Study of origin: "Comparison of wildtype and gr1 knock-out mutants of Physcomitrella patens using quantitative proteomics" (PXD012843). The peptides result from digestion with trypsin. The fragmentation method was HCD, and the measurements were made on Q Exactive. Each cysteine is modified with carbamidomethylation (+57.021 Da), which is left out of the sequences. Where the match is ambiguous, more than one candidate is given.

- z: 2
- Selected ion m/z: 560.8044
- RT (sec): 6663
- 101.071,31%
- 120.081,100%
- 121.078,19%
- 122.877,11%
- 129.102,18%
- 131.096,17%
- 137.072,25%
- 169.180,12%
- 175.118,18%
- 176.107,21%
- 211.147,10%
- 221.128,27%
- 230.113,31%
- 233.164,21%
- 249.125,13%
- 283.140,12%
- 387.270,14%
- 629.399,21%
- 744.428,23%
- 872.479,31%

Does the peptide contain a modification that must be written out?
No, none.

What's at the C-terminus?
Arginine, symbol R.

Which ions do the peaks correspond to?
y1 +R at 175.12, y3 +VL at 387.27, y5 +EI at 629.40, y6 +D at 744.43, y7 +Q at 872.48, b2 +FT at 249.13, a2 at 221.13, internal TQ at 230.11, immonium Q at 101.07, immonium F at 120.08

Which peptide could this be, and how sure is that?
FTQDEIVLR
Chance of being right: 99%
Alternatives: none found

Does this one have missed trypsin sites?
Zero.

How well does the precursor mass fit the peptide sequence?
By calculation the m/z is 560.8035, which means an error of +1.6 ppm.

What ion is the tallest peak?
That's immonium F at m/z 120.081, in other words the immonium ion of phenylalanine.

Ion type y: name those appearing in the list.
y1, y3, y5, y6 and y7.